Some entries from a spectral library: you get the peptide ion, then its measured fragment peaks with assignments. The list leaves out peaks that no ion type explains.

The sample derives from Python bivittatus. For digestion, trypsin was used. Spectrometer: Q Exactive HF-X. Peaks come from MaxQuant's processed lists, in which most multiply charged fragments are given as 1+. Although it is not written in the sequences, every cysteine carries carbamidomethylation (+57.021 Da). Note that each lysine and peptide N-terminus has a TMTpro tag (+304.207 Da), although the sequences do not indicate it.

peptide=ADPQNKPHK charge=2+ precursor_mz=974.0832
305.214:0.10 (cleaved tag)
348.257:0.02 (a1)
376.251:0.07 (b1)
451.320:0.15 (y1)
491.278:0.57 (b2)
559.371:0.01 (y4++)
588.379:0.07 (y2)
685.432:0.37 (y3)
688.395:0.01 (a4)
716.389:0.03 (b4)
772.464:0.12 (int(PQNK))
830.433:0.04 (b5)
965.080:0.02 (precursor-H2O++)
1006.573:0.05 (int(PQNKPH))
1117.734:0.04 (y4)
1231.777:0.07 (y5)
1234.741:0.02 (a6)
1262.734:0.17 (b6)
1439.865:0.03 (y7-NH3)
1456.887:0.97 (y7)
1468.850:0.02 (a8)
1496.845:0.08 (b8)
1571.916:0.06 (y8)
1947.158:1.00 (precursor)
Reliability: confident, 99%

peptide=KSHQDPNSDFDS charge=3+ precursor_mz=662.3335
110.072:0.01 (H immonium)
120.081:0.24 (F immonium)
184.108:0.02 (int(PN-CO))
202.082:0.01 (int(NS))
203.066:0.07 (y2-H2O)
212.103:0.06 (int(PN))
221.077:0.05 (y2)
235.108:0.05 (int(DF-CO))
263.103:0.07 (int(DF))
281.124:0.01 (int(PNS-H2O))
299.135:0.03 (int(PNS))
305.214:0.02 (cleaved tag)
350.134:0.02 (y3-H2O)
414.162:0.10 (int(DPNS))
465.161:0.01 (y4-H2O)
593.845:0.02 (b5-H2O++)
676.258:0.04 (int(PNSDFD))
737.516:0.04 (b1)
781.299:0.02 (y7)
800.421:0.01 (b9-H2O++)
824.548:0.04 (b2)
933.612:0.07 (a3)
961.606:0.19 (b3)
1061.670:0.05 (a4)
1089.666:0.19 (b4)
1187.666:0.05 (b5-NH3)
1204.693:1.00 (b5)
1301.745:0.02 (b6)
1387.792:0.04 (a7)
1398.762:0.02 (b7-NH3)
1415.787:0.13 (b7)
1474.825:0.01 (a8)
1484.807:0.05 (b8-H2O)
1502.819:0.04 (b8)
1600.822:0.12 (b9-NH3)
1617.847:0.39 (b9)
1879.939:0.03 (b11)
Reliability: confident, 99%